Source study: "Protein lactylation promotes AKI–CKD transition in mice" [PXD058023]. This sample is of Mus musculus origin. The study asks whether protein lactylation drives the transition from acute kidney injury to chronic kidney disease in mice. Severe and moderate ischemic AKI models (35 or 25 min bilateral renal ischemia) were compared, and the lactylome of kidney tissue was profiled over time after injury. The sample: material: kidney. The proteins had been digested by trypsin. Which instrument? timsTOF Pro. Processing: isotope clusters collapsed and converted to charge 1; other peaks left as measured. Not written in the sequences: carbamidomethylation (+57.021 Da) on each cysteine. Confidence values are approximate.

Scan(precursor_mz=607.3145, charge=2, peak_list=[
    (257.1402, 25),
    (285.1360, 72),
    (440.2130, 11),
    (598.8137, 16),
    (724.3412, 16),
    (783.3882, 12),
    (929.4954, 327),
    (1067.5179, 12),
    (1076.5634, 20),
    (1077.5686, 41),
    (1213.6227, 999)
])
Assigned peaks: 929.4954 (y7); 1076.5634 (y8); 285.1360 (b2); 724.3412 (b6); 1067.5179 (b8); 257.1402 (a2); 1213.6227 (parent); 440.2130 (PNID internal); 783.3882 (PNIDK[hydroxyisobutyryl]E internal)
Proposed sequence: HFPNIDK[hydroxyisobutyryl]EK (0.90)
Elemental formula: C55H84N14O17
Calculated monoisotopic mass: 1212.6139 Da
Bonds covered: 4 of 8
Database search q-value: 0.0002
Protein's organism: Mus musculus
Observed mass: 1212.614 Da
Residues the ladder does not order: P3-D6, K7-E8